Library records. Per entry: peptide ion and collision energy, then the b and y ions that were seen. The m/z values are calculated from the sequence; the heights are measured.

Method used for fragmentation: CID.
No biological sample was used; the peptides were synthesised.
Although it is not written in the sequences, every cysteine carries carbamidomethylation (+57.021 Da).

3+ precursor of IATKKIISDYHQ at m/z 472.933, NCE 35
• 1003.521 — 44 (y8)
• 970.593 — 11 (b9)
• 875.426 — 44 (y7)
• 768.534 — 22 (b7)
• 762.342 — 121 (y6)
• 655.450 — 176 (b6)
• 652.354 — 1000 (y11 2+)
• 649.258 — 539 (y5)
• 635.861 — 945 (b11 2+)
• 616.835 — 846 (y10 2+)
• 567.332 — 77 (b10 2+)
• 566.311 — 198 (y9 2+)
• 562.226 — 132 (y4)
• 542.366 — 99 (b5)
• 502.264 — 88 (y8 2+)
• 485.800 — 363 (b9 2+)
• 447.199 — 330 (y3)
• 438.217 — 66 (y7 2+)
• 428.287 — 77 (b8 2+)
• 414.271 — 88 (b4)
• 384.771 — 121 (b7 2+)
• 381.674 — 44 (y6 2+)
• 328.229 — 44 (b6 2+)
• 325.132 — 22 (y5 2+)
• 286.176 — 22 (b3)
• 284.135 — 44 (y2)
• 185.128 — 154 (b2)
• 147.076 — 132 (y1)

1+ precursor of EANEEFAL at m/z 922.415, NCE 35
• 793.373 — 11 (y7)
• 791.321 — 1000 (b7)
• 722.336 — 57 (y6)
• 720.284 — 648 (b6)
• 608.293 — 23 (y5)
• 573.215 — 295 (b5)
• 479.250 — 34 (y4)
• 444.173 — 57 (b4)
• 315.130 — 11 (b3)

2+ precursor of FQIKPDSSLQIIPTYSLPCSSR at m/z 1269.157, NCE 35
• 1932.048 — 50 (b17)
• 1818.964 — 20 (b16)
• 1808.921 — 120 (y16)
• 1731.932 — 20 (b15)
• 1721.889 — 30 (y15)
• 1634.857 — 30 (y14)
• 1568.868 — 20 (b14)
• 1521.773 — 50 (y13)
• 1393.714 — 60 (y12)
• 1370.768 — 410 (b12)
• 1280.630 — 160 (y11)
• 1257.684 — 70 (b11)
• 1195.623 — 30 (y21 2+)
• 1167.546 — 1000 (y10)
• 1144.600 — 60 (b10)
• 1138.585 — 10 (b20 2+)
• 1131.594 — 70 (y20 2+)
• 1075.052 — 130 (y19 2+)
• 1070.494 — 20 (y9)
• 1016.541 — 40 (b9)
• 1011.004 — 20 (y18 2+)
• 969.446 — 50 (y8)
• 962.478 — 10 (y17 2+)
• 909.985 — 10 (b16 2+)
• 903.457 — 20 (b8)
• 806.383 — 70 (y7)
• 729.393 — 70 (b6)
• 719.350 — 30 (y6)
• 697.361 — 20 (y12 2+)
• 629.346 — 10 (b11 2+)
• 606.266 — 140 (y5)
• 389.218 — 30 (b3)

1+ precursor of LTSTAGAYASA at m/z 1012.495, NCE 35
• 923.447 — 692 (b10)
• 899.411 — 13 (y10)
• 836.415 — 1000 (b9)
• 798.363 — 231 (y9)
• 765.378 — 577 (b8)
• 711.331 — 244 (y8)
• 610.283 — 103 (y7)
• 602.314 — 231 (b7)
• 539.246 — 128 (y6)
• 531.277 — 51 (b6)
• 482.225 — 26 (y5)
• 411.187 — 13 (y4)

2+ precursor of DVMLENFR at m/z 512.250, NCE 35
• 849.381 — 40 (b7)
• 809.397 — 1000 (y6)
• 702.313 — 50 (b6)
• 678.357 — 620 (y5)
• 588.270 — 160 (b5)
• 565.273 — 650 (y4)
• 459.227 — 340 (b4)
• 454.737 — 20 (y7 2+)
• 436.230 — 220 (y3)
• 405.202 — 770 (y6 2+)
• 346.143 — 330 (b3)
• 322.187 — 60 (y2)
• 215.103 — 330 (b2)
• 175.119 — 30 (y1)

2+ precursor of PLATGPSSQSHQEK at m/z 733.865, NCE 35
• 1320.618 — 104 (b13)
• 1256.587 — 208 (y12)
• 1191.575 — 188 (b12)
• 1185.549 — 542 (y11)
• 1084.502 — 833 (y10)
• 1063.517 — 167 (b11)
• 1027.480 — 1000 (y9)
• 930.428 — 83 (y8)
• 926.458 — 62 (b10)
• 843.396 — 188 (y7)
• 839.426 — 104 (b9)
• 756.363 — 146 (y6)
• 711.367 — 250 (b8)
• 685.339 — 333 (y13 2+)
• 660.813 — 375 (b13 2+)
• 628.305 — 875 (y5)
• 624.335 — 42 (b7)
• 596.291 — 125 (b12 2+)
• 593.278 — 375 (y11 2+)
• 542.755 — 125 (y10 2+)
• 541.273 — 83 (y4)
• 440.250 — 104 (b5)
• 422.201 — 188 (y7 2+)
• 404.214 — 62 (y3)
• 383.229 — 146 (b4)
• 282.181 — 167 (b3)
• 276.155 — 42 (y2)
• 211.144 — 62 (b2)

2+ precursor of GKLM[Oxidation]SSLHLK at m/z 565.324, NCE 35
• 983.534 — 180 (b9)
• 944.523 — 290 (y8)
• 870.450 — 170 (b8)
• 831.439 — 230 (y7)
• 733.391 — 50 (b7)
• 684.404 — 230 (y6)
• 620.307 — 20 (b6)
• 597.372 — 60 (y5)
• 536.813 — 140 (y9 2+)
• 533.275 — 1000 (b5)
• 510.340 — 60 (y4)
• 492.271 — 150 (b9 2+)
• 472.765 — 150 (y8 2+)
• 446.243 — 60 (b4)
• 435.729 — 220 (b8 2+)
• 416.223 — 20 (y7 2+)
• 397.256 — 70 (y3)
• 299.208 — 80 (b3)
• 260.197 — 80 (y2)
• 186.124 — 90 (b2)

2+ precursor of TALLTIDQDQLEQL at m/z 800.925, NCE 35
• 1469.748 — 10 (b13)
• 1341.690 — 390 (b12)
• 1315.674 — 90 (y11)
• 1212.647 — 250 (b11)
• 1202.590 — 280 (y10)
• 1101.542 — 210 (y9)
• 1099.563 — 200 (b10)
• 988.458 — 1000 (y8)
• 971.504 — 230 (b9)
• 873.431 — 80 (y7)
• 856.477 — 120 (b8)
• 745.373 — 180 (y6)
• 728.419 — 120 (b7)
• 630.346 — 60 (y5)
• 613.392 — 530 (b6)
• 502.287 — 80 (y4)
• 500.308 — 150 (b5)
• 399.260 — 190 (b4)
• 389.203 — 80 (y3)
• 286.176 — 110 (b3)
• 260.160 — 110 (y2)

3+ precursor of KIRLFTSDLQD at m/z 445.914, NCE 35
• 601.848 — 1000 (b10 2+)
• 537.819 — 440 (b9 2+)
• 481.277 — 60 (b8 2+)
• 262.103 — 20 (y2)
• 134.045 — 70 (y1)

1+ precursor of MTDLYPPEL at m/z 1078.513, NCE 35
• 947.472 — 90 (y8)
• 721.323 — 30 (b6)
• 624.270 — 10 (b5)
• 618.313 — 50 (y5)
• 455.250 — 1000 (y4)
• 358.197 — 40 (y3)

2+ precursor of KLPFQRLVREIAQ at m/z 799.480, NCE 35
• 1356.775 — 30 (y11)
• 984.595 — 20 (y8)
• 982.620 — 30 (b8)
• 883.551 — 20 (b7)
• 828.494 — 70 (y7)
• 770.467 — 70 (b6)
• 735.433 — 480 (y12 2+)
• 726.446 — 430 (b12 2+)
• 715.410 — 1000 (y6)
• 690.927 — 110 (b11 2+)
• 678.891 — 290 (y11 2+)
• 634.385 — 220 (b10 2+)
• 616.341 — 40 (y5)
• 614.366 — 10 (b5)
• 569.864 — 90 (b9 2+)
• 556.830 — 20 (y9 2+)

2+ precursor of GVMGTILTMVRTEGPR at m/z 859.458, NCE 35
• 1561.819 — 82 (y14)
• 1543.797 — 66 (b15)
• 1446.744 — 98 (b14)
• 1389.723 — 1000 (b13)
• 1373.757 — 33 (y12)
• 1272.709 — 49 (y11)
• 1260.680 — 66 (b12)
• 1159.633 — 262 (b11)
• 1046.541 — 131 (y9)
• 1003.531 — 98 (b10)
• 945.493 — 98 (y8)
• 904.463 — 49 (b9)
• 830.947 — 279 (y15 2+)
• 814.453 — 246 (y7)
• 781.413 — 229 (y14 2+)
• 773.423 — 82 (b8)
• 772.402 — 66 (b15 2+)
• 723.876 — 361 (b14 2+)
• 715.385 — 180 (y6)
• 695.365 — 98 (b13 2+)
• 687.382 — 164 (y12 2+)
• 672.375 — 82 (b7)
• 636.858 — 98 (y11 2+)
• 630.844 — 82 (b12 2+)
• 580.316 — 82 (y10 2+)
• 559.283 — 328 (y5)
• 523.774 — 98 (y9 2+)
• 473.250 — 33 (y8 2+)
• 458.236 — 82 (y4)
• 446.207 — 49 (b5)
• 345.159 — 16 (b4)
• 329.193 — 459 (y3)
• 288.138 — 49 (b3)
• 272.172 — 49 (y2)

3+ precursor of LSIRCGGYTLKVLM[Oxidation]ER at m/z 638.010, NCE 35
• 1121.577 — 548 (b10)
• 1008.493 — 290 (b9)
• 1005.576 — 32 (y8)
• 907.445 — 194 (b8)
• 904.528 — 97 (y7)
• 869.455 — 97 (b15 2+)
• 791.444 — 581 (y6)
• 744.382 — 65 (b7)
• 731.416 — 129 (b13 2+)
• 674.874 — 548 (b12 2+)
• 663.349 — 1000 (y5)
• 630.339 — 161 (b5)
• 625.340 — 129 (b11 2+)
• 613.334 — 32 (y10 2+)
• 584.823 — 32 (y9 2+)
• 564.281 — 613 (y4)
• 561.292 — 65 (b10 2+)
• 504.750 — 97 (b9 2+)
• 503.292 — 97 (y8 2+)
• 470.309 — 32 (b4)
• 454.226 — 65 (b8 2+)
• 452.768 — 129 (y7 2+)
• 451.197 — 129 (y3)
• 396.226 — 161 (y6 2+)
• 304.162 — 32 (y2)

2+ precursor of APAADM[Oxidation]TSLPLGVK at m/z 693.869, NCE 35
• 1240.624 — 140 (b13)
• 1218.640 — 300 (y12)
• 1147.603 — 420 (y11)
• 1141.556 — 80 (b12)
• 1084.534 — 110 (b11)
• 1076.566 — 510 (y10)
• 971.450 — 60 (b10)
• 961.539 — 390 (y9)
• 874.398 — 340 (b9)
• 814.503 — 420 (y8)
• 761.313 — 40 (b8)
• 713.456 — 330 (y7)
• 674.281 — 70 (b7)
• 658.350 — 990 (y13 2+)
• 626.424 — 290 (y6)
• 609.824 — 130 (y12 2+)
• 574.305 — 40 (y11 2+)
• 573.234 — 90 (b6)
• 538.786 — 30 (y10 2+)
• 513.340 — 1000 (y5)
• 481.273 — 20 (y9 2+)
• 426.198 — 210 (b5)
• 416.287 — 300 (y4)
• 407.755 — 30 (y8 2+)
• 311.171 — 120 (b4)
• 303.203 — 100 (y3)
• 246.181 — 20 (y2)
• 240.134 — 150 (b3)